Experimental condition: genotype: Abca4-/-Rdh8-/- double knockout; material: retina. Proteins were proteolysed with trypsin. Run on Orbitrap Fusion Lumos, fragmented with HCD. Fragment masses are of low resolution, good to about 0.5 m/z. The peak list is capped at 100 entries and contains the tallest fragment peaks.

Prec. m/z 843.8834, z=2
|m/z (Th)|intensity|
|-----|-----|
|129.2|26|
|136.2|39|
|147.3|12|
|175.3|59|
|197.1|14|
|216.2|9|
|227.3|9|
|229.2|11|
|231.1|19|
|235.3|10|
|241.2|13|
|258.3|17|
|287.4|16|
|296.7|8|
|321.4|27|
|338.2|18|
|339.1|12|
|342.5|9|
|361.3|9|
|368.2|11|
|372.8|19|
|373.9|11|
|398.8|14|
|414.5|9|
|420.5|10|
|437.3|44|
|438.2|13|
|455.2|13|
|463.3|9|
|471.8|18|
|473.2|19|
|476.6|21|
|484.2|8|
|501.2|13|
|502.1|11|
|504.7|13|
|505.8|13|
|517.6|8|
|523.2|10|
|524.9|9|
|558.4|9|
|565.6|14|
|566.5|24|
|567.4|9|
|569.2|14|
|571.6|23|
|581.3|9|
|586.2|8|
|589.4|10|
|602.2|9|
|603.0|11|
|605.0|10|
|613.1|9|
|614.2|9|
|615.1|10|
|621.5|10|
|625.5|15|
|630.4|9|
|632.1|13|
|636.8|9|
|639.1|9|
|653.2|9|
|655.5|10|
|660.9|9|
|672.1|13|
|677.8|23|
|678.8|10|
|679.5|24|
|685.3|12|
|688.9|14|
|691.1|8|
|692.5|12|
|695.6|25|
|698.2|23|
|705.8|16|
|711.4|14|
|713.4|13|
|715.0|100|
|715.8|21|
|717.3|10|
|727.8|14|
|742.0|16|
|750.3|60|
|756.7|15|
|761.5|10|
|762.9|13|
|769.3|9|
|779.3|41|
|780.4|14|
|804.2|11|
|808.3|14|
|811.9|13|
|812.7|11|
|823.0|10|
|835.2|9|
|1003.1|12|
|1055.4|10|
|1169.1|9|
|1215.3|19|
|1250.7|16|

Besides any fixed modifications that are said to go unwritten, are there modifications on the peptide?
No, nothing to report.

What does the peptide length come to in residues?
Its length is 13 residues.

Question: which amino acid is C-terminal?
R, that is, arginine.

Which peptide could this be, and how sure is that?
EEGRYDEEIEVYR [99%]

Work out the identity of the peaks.
136.2 imm. Y; 175.3 y1; 231.1 a2; 241.2 b2-H2O; 338.2 y2; 437.3 y3; 438.2 y3 M+1; 455.2 b4-NH3; 679.5 y5; 715.0 y11(2+); 750.3 b6; 779.3 y12(2+); 808.3 y6